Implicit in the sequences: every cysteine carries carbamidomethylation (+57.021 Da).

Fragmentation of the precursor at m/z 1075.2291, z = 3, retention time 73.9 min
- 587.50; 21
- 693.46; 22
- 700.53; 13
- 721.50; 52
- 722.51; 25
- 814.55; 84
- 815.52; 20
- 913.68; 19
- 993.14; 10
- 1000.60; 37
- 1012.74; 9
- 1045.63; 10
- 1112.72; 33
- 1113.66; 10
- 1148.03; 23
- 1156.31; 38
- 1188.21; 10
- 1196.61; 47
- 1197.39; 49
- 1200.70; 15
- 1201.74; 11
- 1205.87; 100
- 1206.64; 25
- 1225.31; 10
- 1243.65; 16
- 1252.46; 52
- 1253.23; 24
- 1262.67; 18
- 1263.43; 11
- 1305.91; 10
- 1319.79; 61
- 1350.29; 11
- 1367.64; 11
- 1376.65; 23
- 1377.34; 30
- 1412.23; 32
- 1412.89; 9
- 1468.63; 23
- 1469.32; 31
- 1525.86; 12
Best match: RTVPPAVPGITFLSGGQSEEEASVNLNAINR (probable, 90%)
Modifications: none; Calculated mass: 3222.6633 Da; Source protein: Fructose-bisphosphate aldolase (ALDOA, A0A8V0X4F7)
Identified fragments: 1205.87: b24++ | 814.55: y7 | 721.50: b7 | 1252.46: y24++ | 1156.31: b23++ | 1000.60: y9 | 1112.72: b22++ | 722.51: b7 M+1 | 1468.63: b29++ | 1376.65: b27++ or y27-H2O++ | 587.50: y5 | 815.52: y7 M+1 | 913.68: y8 | 1262.67: b25++ | 1200.70: y11 | 700.53: y6 | 1201.74: y11 M+1 | 1012.74: b20++

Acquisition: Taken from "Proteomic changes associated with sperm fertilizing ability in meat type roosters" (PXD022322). The material is from Gallus gallus. Sample details: material: spermatozoa. The proteins underwent trypsin digestion. The spectra were recorded on LTQ Orbitrap Velos. Fragment m/z values are accurate only to about 0.5.